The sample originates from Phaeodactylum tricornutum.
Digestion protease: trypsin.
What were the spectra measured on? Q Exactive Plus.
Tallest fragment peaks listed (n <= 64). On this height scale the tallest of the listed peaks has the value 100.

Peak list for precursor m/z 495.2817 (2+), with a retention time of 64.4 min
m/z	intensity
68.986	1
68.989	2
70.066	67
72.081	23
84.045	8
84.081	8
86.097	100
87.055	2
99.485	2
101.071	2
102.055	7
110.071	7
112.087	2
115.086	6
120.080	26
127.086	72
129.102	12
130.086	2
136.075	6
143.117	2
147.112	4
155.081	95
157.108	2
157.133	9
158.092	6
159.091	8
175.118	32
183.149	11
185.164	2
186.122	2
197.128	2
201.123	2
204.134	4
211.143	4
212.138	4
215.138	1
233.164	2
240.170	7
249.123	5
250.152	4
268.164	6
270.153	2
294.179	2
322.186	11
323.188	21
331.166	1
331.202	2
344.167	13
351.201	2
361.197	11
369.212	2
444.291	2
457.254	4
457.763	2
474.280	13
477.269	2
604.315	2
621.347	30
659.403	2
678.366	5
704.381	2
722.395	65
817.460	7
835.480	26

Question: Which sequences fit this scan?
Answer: GPLTFLWR
Estimated confidence: near certain, 99%

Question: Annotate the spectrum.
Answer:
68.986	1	n/a
68.989	2	n/a
70.066	67	P immonium
72.081	23	n/a
84.045	8	n/a
84.081	8	n/a
86.097	100	L/I immonium
87.055	2	n/a
99.485	2	n/a
101.071	2	n/a
102.055	7	n/a
110.071	7	n/a
112.087	2	R-NH3 immonium
115.086	6	n/a
120.080	26	F immonium
127.086	72	a2
129.102	12	n/a
130.086	2	n/a
136.075	6	n/a
143.117	2	n/a
147.112	4	n/a
155.081	95	b2
157.108	2	y1-H2O
157.133	9	n/a
158.092	6	y1-NH3
159.091	8	W immonium
175.118	32	y1
183.149	11	internal PL-CO
185.164	2	n/a
186.122	2	n/a
197.128	2	internal LT-H2O
201.123	2	n/a
204.134	4	n/a
211.143	4	internal PL
212.138	4	n/a
215.138	1	internal LT
233.164	2	n/a
240.170	7	a3
249.123	5	internal TF
250.152	4	b3-H2O
268.164	6	b3
270.153	2	n/a
294.179	2	n/a
322.186	11	n/a
323.188	21	n/a
331.166	1	n/a
331.202	2	n/a
344.167	13	y2-NH3
351.201	2	b4-H2O
361.197	11	y2
369.212	2	b4
444.291	2	n/a
457.254	4	y3-NH3
457.763	2	y7-H2O 2+
474.280	13	y3
477.269	2	n/a
604.315	2	n/a
621.347	30	y4
659.403	2	n/a
678.366	5	n/a
704.381	2	y5-H2O
722.395	65	y5
817.460	7	y6-H2O
835.480	26	y6

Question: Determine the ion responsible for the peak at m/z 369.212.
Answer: At m/z 369.212 the ion is b4, which denotes the first 4 residues (GPLT), charge 1+.

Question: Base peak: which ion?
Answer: m/z 86.097 is identified as L/I immonium, representing the immonium ion of leucine or isoleucine.